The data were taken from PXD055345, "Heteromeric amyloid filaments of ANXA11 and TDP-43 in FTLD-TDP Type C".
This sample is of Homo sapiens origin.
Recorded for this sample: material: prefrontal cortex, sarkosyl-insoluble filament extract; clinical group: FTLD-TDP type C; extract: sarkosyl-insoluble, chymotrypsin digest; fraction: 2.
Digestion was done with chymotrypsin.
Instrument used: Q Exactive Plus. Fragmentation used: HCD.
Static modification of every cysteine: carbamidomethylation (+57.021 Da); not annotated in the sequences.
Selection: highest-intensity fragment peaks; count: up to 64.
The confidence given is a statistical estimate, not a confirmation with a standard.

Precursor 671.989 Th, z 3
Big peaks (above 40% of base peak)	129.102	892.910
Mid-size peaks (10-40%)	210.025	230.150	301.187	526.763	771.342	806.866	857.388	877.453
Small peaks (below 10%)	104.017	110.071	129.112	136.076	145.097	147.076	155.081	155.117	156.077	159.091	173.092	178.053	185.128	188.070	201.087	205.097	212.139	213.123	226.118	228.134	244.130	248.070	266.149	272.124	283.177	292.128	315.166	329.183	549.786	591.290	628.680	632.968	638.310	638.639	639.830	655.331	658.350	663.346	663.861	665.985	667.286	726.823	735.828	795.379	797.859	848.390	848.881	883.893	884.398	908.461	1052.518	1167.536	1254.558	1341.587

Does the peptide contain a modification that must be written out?
Modifications to report: none.

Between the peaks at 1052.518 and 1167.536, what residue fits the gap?
Observed difference: 115.018. Matching residue: aspartate (D). Residue mass: 115.027.

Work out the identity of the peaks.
[(205.097, "y1"), (292.128, "y2"), (667.286, "y5"), (795.379, "y6"), (908.461, "y7"), (1052.518, "y9"), (526.763, "y9++"), (1167.536, "y10"), (735.828, "y13++"), (771.342, "y14++"), (806.866, "y15++"), (857.388, "y16++"), (892.910, "y17++"), (638.310, "y18+++"), (230.150, "b2"), (301.187, "b3"), (726.823, "y13-H2O++"), (797.859, "y15-H2O++"), (848.390, "y16-H2O++"), (848.881, "y16-NH3++"), (883.893, "y17-H2O++"), (884.398, "y17-NH3++"), (212.139, "b2-H2O"), (213.123, "b2-NH3"), (283.177, "b3-H2O"), (228.134, "b5-H2O++"), (665.985, "precursor-H2O+++"), (145.097, "int. AT-CO"), (155.081, "int. AT-H2O"), (173.092, "int. AT"), (201.087, "int. AE"), (226.118, "int. ATA-H2O"), (244.130, "int. ATA"), (248.070, "int. SC"), (272.124, "int. AAE"), (315.166, "int. ATAA"), (159.091, "immonium W"), (638.639, "y18+++ iso1")]

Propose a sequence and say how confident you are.
TKATAAESSDGSIKKSCSW
Confidence in the match: firm, 99%
Close rivals: none close